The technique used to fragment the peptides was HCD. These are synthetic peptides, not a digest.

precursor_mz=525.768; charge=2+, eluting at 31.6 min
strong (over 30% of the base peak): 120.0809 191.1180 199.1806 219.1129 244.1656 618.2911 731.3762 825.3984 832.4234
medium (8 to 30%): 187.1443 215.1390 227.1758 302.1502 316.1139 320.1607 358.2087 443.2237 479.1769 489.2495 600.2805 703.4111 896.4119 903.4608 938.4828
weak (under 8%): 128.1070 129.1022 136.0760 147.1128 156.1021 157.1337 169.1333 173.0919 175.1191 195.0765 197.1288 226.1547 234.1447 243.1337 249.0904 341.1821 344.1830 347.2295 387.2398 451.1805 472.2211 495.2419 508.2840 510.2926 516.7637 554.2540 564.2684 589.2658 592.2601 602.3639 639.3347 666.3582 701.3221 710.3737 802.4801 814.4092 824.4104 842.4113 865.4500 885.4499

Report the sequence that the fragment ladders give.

The 2+ precursor ion, m/z 525.768, has neutral mass 1049.521 Da.

y series, read from the C-terminus, starting from water plus a proton (19.018):
y1 147.1128: +128.0950 = K
y2 244.1656: +97.0528 = P
y3 358.2087: +114.0431 = N
y4 489.2495: +131.0408 = M
y5 618.2911: +129.0416 = E
y6 731.3762: +113.0851 = L/I
y7 832.4234: +101.0472 = T
y8 903.4608: +71.0374 = A
Taking the last y ion from MH+ leaves 147.07 = F

b series, N-terminal residue first, counted from a proton (1.007):
b2 219.1129: +218.1056 = a gap (could be A + F, in either order)
b3 320.1607: +101.0478 = T

The matching sequence is FATLEMNPK, which has a calculated mass of 1049.522 Da. Telling L from I takes more than these masses.

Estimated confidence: 0.99
Fragment annotation: 120.0809: imm. F, 129.1022: y1-H2O+, 147.1128: y1+, 173.0919: int(AT), 187.1443: int(TL-CO), 191.1180: a2+, 197.1288: int(TL-H2O), 215.1390: int(TL), 219.1129: b2+, 226.1547: y2-H2O+, 243.1337: int(LE), 244.1656: y2+, 302.1502: b3-H2O+, 320.1607: b3+, 341.1821: y3-NH3+, 344.1830: int(TLE), 358.2087: y3+, 443.2237: y8-H2O++, 472.2211: y4-NH3+, 489.2495: y4+, 516.7637: prec-H2O++, 600.2805: y5-H2O+, 618.2911: y5+, 731.3762: y6+, 814.4092: y7-H2O+, 832.4234: y7+, 885.4499: y8-H2O+, 903.4608: y8+